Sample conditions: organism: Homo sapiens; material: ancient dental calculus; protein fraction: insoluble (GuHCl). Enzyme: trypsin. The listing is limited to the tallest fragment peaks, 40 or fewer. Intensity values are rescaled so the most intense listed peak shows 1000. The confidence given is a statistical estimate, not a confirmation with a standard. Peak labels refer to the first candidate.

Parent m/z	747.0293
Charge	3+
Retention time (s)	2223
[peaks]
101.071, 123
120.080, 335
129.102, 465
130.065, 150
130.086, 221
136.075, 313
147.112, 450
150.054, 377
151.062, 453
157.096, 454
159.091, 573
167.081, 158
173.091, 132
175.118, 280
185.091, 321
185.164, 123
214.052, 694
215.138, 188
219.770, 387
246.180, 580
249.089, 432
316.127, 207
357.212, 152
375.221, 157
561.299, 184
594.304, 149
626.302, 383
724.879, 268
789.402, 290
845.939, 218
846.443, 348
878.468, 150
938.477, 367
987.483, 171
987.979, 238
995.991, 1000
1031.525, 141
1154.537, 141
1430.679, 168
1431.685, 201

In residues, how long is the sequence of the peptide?
Residue count: 19.

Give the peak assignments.
995.991 y(17)++; 246.180 y(2); 159.091 immonium W; 129.102 y(1)-H2O; 147.112 y(1); 249.089 b(2); 938.477 y(16)++; 846.443 y(14)++ 13C; 185.091 b(2)-CH4SO; 136.075 immonium Y; 789.402 y(13)++; 724.879 y(12)++; 987.979 y(17)-NH3++ 13C; 130.086 y(1)-NH3; 845.939 y(14)++; 316.127 int(WE); 561.299 y(4); 987.483 y(17)-NH3++; 375.221 y(3); 357.212 y(3)-H2O; 173.091 int(TA); 101.071 immonium Q

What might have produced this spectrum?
{"TM(ox)DGQIEGRPTAEYLWEVK": "99%"}

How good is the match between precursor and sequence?
Since the calculated m/z is 747.0282, the error works out to +1.5 ppm.

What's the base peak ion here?
m/z 995.991 is assigned as y(17)++, that is, the last 17 residues (DGQIEGRPTAEYLWEVK), charge 2+.